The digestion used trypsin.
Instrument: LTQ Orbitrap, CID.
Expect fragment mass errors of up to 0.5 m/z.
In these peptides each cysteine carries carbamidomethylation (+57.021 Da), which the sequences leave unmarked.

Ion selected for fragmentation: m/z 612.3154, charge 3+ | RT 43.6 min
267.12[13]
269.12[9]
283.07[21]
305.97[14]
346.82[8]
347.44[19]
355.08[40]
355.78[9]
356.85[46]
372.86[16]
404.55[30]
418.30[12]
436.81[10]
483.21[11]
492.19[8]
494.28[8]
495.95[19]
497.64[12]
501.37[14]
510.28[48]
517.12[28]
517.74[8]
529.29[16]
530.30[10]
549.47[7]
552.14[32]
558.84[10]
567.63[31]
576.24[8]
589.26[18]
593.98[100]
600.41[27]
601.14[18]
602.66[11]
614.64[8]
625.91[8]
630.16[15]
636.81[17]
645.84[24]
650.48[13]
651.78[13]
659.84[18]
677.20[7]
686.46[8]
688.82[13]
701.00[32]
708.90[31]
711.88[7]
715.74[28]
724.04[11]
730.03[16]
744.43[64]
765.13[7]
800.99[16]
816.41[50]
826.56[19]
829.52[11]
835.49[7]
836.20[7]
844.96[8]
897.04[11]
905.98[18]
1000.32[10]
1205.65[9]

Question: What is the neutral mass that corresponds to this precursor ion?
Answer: Subtract 1.00728 from the m/z and multiply the result by 3: 1833.924 Da.

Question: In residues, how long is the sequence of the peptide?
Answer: The peptide is 18 residues long.

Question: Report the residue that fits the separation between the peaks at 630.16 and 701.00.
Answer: A difference of 70.84 is observed; it matches alanine (A), residue mass 71.04.

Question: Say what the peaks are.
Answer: 305.97 is b3; 346.82 is y3; 418.30 is y4; 492.19 is b5; 510.28 is b10^2+; 517.12 is y5; 567.63 is b11^2+; 593.98 is b12-H2O^2+; 630.16 is y6; 659.84 is b13^2+; 677.20 is b7; 701.00 is y7; 708.90 is b14^2+; 715.74 is y14^2+; 744.43 is b15^2+; 765.13 is y15^2+; 816.41 is y8; 844.96 is b17^2+

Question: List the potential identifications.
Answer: GTM(ox)VSNADNLDAIVASLK 99%

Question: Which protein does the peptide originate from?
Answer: Carbamoyl phosphate synthase small chain (carA, A0A2T5IN89), residues 130 to 147.